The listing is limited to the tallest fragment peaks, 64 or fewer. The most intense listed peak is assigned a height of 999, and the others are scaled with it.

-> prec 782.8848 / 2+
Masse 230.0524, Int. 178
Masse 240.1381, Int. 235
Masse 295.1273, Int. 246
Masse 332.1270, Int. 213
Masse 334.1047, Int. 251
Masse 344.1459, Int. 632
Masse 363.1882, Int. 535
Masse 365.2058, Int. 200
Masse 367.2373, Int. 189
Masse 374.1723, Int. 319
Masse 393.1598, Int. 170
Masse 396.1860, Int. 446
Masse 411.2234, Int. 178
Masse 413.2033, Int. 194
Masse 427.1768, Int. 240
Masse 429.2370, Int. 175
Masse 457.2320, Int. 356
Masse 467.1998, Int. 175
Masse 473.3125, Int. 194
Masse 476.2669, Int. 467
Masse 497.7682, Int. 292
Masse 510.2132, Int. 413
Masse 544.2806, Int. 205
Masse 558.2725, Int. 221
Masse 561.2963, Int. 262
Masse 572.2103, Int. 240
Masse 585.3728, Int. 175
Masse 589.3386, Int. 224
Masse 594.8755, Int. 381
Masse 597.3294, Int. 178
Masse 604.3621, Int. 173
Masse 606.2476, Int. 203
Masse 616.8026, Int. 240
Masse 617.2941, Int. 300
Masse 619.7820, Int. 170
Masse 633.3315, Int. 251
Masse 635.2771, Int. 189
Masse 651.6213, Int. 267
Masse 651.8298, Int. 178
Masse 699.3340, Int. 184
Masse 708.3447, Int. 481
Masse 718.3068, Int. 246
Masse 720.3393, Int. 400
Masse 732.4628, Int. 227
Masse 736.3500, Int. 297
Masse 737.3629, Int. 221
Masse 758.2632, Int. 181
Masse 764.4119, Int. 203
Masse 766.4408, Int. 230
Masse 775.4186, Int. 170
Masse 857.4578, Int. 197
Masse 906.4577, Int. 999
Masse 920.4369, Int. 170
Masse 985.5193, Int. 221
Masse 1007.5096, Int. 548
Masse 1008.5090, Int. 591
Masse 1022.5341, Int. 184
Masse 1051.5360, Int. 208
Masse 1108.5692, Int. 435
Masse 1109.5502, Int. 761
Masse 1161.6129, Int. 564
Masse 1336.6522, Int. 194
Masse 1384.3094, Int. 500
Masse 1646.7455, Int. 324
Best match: IDDLTTGLMELSEK (90%)
Modifications: none | Molecular formula: C66H113N15O26S | Intensity explained: 31% | Backbone bonds with an ion: 8 of 13 | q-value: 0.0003 | Protein match: Hemoglobin, alpha embryonic 5 (LOC116044345, A0A8D0D5R6) | Location: 75-88 | Observed mass: 1563.755 Da
Fragment ions:
344.15,b3
363.19,y3
374.17,LME internal
429.24,a4
457.23,b4
476.27,y4
558.27,b5
736.35,y6
906.46,y8
1007.51,y9
1008.51,y9 13C
1108.57,y10
1336.65,y12

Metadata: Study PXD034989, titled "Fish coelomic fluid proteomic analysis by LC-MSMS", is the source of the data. Protease for the digest: trypsin. Spectra from timsTOF Pro.